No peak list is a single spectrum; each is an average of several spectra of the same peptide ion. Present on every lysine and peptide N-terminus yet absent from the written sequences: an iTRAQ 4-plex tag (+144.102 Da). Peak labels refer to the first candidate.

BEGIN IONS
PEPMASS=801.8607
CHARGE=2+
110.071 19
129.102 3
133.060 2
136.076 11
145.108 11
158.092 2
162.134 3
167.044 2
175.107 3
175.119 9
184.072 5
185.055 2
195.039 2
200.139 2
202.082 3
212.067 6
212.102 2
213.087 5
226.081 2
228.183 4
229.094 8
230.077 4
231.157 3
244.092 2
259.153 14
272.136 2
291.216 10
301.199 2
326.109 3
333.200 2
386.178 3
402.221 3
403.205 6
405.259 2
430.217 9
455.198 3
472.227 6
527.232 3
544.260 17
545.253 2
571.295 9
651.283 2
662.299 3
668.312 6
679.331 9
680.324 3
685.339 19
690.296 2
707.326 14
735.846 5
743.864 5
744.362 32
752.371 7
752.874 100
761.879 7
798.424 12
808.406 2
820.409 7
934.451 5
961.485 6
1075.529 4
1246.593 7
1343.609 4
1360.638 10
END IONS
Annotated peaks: y1 +R 175.119 | y3 +NN 403.205 | b1 +N 259.153 | b3 +GN 430.217 | b4 +N 544.260 | b5 +Y 707.326 | b6 +I 820.409 | b7 +N 934.451 | y1-NH3 158.092 | y2-NH3 272.136 | y3-NH3 386.178 | y4-H3PO4 472.227 | y5-H3PO4 571.295 | y6-H3PO4 685.339 | y7-H3PO4 798.424 | y8-H3PO4 961.485 | y9-H3PO4 1075.529 | y11-H3PO4 1246.593 | b4-NH3 527.232 | b5-NH3 690.296 | a1 231.157 | a3 402.221 | a5 679.331 | prec-H3PO4 2+ 752.874 | internal NN 229.094 | Y immonium 136.076 | whole tag 145.108 | a5 iso1 680.324
Peptide matches: {"NGNNYINVS[+79.9663]NNR": "99%"}
Molecular formula: C59[13C]3H100N22[15N]O25P
Calculated monoisotopic mass: 1601.7069 Da
Cleavages seen: 8 of 11
Residues the ladder does not order: G2-N3, V8-S9

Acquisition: Organism: Plasmodium falciparum. These are HCD spectra.